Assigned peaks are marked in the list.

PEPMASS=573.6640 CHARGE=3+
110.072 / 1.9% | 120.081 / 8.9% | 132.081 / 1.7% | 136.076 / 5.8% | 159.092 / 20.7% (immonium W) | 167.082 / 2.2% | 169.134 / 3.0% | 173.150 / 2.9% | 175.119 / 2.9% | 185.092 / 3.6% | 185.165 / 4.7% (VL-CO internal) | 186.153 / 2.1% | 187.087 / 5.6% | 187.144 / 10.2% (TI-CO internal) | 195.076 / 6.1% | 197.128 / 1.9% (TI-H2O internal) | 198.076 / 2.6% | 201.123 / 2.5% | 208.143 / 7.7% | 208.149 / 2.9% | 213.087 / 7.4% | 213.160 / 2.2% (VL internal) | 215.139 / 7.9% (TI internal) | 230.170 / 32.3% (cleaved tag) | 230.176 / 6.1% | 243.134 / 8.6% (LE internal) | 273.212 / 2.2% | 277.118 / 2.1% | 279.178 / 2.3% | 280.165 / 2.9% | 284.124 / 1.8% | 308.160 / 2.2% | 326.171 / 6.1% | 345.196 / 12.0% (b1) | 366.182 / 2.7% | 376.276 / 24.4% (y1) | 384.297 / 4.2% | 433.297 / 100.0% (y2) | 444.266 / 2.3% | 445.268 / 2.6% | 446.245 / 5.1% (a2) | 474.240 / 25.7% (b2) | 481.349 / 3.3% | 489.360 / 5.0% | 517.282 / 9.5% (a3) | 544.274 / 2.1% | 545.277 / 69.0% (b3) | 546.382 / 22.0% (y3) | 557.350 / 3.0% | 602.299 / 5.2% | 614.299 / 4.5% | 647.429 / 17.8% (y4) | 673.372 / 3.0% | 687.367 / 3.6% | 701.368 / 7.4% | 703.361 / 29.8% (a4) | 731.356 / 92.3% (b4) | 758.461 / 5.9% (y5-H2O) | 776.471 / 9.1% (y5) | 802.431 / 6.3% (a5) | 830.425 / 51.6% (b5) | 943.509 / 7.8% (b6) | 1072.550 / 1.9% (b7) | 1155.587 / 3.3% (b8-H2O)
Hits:
#1 [TMT6plex]-DEAWVLETIGK[TMT6plex]	confident, 99%
Matched intensity: 80%; Bond coverage: 10 of 10; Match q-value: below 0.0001; From protein: Secernin-1 (SCRN1, Q12765); Location: 163-173; Measured neutral mass: 1717.970 Da; Order taken from the database: none

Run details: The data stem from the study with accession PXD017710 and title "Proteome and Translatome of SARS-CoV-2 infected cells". Species sampled: Homo sapiens. Experimental condition: run type: fraction series; material: cells; fraction: 4. For digestion, trypsin was used. Spectra were acquired by HCD fragmentation; the instrument was Q Exactive HF.